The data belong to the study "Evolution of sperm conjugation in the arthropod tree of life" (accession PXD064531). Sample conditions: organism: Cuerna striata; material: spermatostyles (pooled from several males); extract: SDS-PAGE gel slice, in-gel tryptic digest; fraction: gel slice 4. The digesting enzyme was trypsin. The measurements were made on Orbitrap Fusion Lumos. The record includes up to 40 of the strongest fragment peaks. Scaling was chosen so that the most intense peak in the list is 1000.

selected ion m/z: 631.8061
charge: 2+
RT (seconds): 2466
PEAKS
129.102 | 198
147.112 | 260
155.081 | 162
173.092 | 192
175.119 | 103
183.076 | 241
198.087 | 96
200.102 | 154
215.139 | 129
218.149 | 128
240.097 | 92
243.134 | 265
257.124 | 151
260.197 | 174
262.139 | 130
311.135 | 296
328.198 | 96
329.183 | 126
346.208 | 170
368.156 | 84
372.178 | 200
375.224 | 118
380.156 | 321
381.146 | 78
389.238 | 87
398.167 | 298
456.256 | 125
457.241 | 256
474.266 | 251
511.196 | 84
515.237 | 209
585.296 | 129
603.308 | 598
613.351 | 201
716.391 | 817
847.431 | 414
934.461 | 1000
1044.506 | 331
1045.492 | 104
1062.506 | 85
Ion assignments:
147.11	y1
218.15	y2
346.21	y3
474.27	y4
603.31	y5
716.39	y6
847.43	y7
934.46	y8
129.10	y1-H2O
328.20	y3-H2O
329.18	y3-NH3
456.26	y4-H2O
457.24	y4-NH3
585.30	y5-H2O
1044.51	y9-H2O
1045.49	y9-NH3
183.08	b2-H2O
311.14	b3-H2O
398.17	b4-H2O
173.09	a2
200.10	internal-AQ
215.14	internal-LE-CO
243.13	internal-LE
257.12	internal-QQ
Hits:
* EAQSMLEQQAK (prob. 99%)
Modified residues: none; Mass error: +0.3 ppm; Share of listed intensity explained: 75%; Bonds covered: 8 of 10; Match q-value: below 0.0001; Protein: Uncharacterized protein (g.39440, A0A1B6FIY4); Residues the ladder does not order: E1-Q3